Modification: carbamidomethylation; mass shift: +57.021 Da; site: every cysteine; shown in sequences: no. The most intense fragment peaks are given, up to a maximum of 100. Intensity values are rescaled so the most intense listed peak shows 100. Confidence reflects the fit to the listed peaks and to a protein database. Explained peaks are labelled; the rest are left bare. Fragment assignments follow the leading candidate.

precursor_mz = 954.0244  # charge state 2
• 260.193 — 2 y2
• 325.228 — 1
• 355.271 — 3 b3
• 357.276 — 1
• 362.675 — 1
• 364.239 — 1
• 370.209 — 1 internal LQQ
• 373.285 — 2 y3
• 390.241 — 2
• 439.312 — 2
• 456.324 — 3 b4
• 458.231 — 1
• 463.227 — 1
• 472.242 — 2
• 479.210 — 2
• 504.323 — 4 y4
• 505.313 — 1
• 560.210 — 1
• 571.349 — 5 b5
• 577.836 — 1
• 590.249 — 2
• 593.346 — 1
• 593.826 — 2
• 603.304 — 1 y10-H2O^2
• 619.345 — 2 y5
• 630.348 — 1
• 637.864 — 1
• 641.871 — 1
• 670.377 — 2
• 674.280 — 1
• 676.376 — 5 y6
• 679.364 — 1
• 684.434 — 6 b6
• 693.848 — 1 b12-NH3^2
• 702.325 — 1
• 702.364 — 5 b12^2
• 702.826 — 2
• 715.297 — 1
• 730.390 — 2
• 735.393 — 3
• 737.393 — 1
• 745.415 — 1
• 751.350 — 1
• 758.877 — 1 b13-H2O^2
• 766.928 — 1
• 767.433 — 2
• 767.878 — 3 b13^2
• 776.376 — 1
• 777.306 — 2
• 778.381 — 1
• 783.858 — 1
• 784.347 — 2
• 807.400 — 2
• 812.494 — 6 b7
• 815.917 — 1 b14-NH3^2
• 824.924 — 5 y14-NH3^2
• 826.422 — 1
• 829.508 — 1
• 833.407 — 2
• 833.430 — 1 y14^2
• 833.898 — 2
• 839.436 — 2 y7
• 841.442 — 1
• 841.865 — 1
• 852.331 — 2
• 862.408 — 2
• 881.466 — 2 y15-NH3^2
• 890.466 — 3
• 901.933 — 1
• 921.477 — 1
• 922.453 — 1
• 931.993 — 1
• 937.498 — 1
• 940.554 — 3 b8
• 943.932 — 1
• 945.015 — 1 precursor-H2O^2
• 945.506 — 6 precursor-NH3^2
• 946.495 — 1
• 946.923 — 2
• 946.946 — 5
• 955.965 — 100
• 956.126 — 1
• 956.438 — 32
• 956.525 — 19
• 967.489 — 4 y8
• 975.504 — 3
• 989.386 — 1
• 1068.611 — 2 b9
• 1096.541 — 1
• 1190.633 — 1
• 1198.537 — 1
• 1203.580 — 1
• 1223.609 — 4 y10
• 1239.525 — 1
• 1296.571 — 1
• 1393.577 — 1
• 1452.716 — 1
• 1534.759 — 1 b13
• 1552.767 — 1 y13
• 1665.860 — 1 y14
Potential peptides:
1) KLLTDLQQQYGDMLIK - 99%
Formula: C85H143N21O26S | Explained intensity: 25% | Backbone bonds with an ion: 13 of 15 | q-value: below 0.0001 | Precursor neutral mass: 1906.034 Da | Residues the ladder does not order: K1-L2, I15-K16

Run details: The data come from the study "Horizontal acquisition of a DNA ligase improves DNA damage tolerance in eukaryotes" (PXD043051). Material from Adineta vaga was analysed. The sample: material: whole animal soluble protein extract. Digestion was done with trypsin. The mass spectrometer used for acquisition was timsTOF Pro.